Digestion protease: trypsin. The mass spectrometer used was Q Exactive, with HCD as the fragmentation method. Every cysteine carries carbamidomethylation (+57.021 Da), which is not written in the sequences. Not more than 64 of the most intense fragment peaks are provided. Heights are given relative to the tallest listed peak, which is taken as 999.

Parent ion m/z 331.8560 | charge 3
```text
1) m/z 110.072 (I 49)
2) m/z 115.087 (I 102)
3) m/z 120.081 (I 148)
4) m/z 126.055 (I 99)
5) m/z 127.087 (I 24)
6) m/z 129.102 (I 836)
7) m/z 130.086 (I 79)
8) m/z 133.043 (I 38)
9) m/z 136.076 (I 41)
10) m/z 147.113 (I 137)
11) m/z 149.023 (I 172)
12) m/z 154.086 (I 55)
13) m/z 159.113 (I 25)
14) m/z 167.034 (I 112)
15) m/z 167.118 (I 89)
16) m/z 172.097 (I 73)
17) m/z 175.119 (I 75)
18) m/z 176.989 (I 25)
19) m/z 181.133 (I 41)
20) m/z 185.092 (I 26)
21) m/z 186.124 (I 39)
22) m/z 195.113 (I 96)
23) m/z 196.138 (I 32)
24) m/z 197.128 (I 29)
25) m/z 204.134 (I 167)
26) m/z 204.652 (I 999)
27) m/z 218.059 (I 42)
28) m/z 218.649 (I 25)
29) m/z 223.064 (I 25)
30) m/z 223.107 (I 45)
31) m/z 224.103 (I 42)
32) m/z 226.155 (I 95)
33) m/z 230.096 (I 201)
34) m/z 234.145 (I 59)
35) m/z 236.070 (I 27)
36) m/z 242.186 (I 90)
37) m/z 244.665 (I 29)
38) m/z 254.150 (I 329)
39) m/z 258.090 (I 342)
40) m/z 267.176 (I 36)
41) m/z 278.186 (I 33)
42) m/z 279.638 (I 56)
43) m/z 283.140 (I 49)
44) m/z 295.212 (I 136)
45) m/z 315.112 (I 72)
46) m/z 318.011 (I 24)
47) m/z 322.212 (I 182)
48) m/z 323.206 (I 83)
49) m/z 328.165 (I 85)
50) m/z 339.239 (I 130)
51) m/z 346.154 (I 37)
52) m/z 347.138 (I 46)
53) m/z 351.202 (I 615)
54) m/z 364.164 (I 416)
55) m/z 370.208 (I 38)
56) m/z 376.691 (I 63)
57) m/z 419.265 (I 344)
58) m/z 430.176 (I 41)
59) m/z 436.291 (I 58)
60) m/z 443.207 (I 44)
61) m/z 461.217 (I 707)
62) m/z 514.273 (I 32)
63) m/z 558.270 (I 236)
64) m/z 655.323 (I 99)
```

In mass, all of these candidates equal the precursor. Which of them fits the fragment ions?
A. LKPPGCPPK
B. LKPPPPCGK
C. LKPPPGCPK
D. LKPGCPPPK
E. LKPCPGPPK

(B)

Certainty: high
Assignments: y(1)-H2O (129.102), y(1)-NH3 (130.086), imm(C(cam)) (133.043), y(1) (147.113), y(2)-H2O (186.124), y(2) (204.134), b(4)²⁺ (218.649), b(2) (242.186), b(5)²⁺ (267.176), y(5)²⁺ (279.638), internal PCG (315.112), b(3)-NH3 (322.212), internal KPP (323.206), y(6)²⁺ (328.165), b(3) (339.239), y(3)-H2O (346.154), y(3)-NH3 (347.138), y(3) (364.164), y(7)²⁺ (376.691), b(4)-NH3 (419.265), b(4) (436.291), y(4)-H2O (443.207), y(4) (461.217), y(5) (558.270), y(6) (655.323)